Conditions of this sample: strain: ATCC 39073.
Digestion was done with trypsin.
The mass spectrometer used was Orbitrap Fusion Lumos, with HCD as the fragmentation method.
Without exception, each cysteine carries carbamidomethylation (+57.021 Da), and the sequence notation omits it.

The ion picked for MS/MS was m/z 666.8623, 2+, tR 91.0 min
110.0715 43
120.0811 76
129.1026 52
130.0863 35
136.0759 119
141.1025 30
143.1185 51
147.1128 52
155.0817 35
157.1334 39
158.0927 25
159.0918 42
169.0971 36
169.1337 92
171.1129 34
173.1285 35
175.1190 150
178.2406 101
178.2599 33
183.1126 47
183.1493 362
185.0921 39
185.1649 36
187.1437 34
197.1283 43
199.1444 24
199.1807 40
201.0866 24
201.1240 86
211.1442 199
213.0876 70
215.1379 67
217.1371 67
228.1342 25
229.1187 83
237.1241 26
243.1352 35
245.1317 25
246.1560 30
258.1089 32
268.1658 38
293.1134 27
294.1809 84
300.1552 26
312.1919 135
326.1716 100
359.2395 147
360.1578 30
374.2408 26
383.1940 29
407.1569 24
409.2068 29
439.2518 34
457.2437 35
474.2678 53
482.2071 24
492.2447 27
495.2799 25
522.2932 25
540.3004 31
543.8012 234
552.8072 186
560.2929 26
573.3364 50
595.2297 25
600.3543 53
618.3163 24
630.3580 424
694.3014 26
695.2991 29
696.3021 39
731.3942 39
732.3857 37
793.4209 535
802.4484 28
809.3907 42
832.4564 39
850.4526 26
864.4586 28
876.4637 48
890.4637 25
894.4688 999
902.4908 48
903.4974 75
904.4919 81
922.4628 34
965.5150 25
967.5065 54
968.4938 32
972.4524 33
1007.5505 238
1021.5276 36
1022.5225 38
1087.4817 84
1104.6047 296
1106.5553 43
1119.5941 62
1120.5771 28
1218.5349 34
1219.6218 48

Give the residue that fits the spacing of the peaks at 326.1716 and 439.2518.
Gap: 113.0802 | Match: leucine or isoleucine (L/I) | Residue mass: 113.0841

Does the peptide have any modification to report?
No modification to report.

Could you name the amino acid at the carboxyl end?
Arginine [R].

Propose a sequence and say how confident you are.
IDPLTYGVDALR 0.99

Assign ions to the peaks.
mz,ion
894.4688,y8
793.4209,y7
630.3580,y6
183.1493,internal-PL-CO
1104.6047,y10
1007.5505,y9
543.8012,y10-H2O^2
211.1442,internal-PL
552.8072,y10^2
175.1190,y1
359.2395,y3
312.1919,internal-PLT
136.0759,Imm-Y
326.1716,b3
201.1240,a2
294.1809,internal-PLT-H2O
229.1187,b2
213.0876,internal-DP
215.1379,internal-LT
474.2678,y4
573.3364,y5
876.4637,y8-H2O
1219.6218,y11
197.1283,internal-LT-H2O
185.0921,internal-DP-CO
457.2437,y4-NH3
439.2518,b4
187.1437,internal-LT-CO
540.3004,b5
300.1552,internal-DAL
495.2799,y9-H2O^2
158.0927,y1-NH3
522.2932,b5-H2O

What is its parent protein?
Transport permease protein (Moth_2298, Q2RG54), residues 207 to 218; it is shared, with other genes numbering 1.

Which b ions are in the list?
b2, b3, b4 and b5.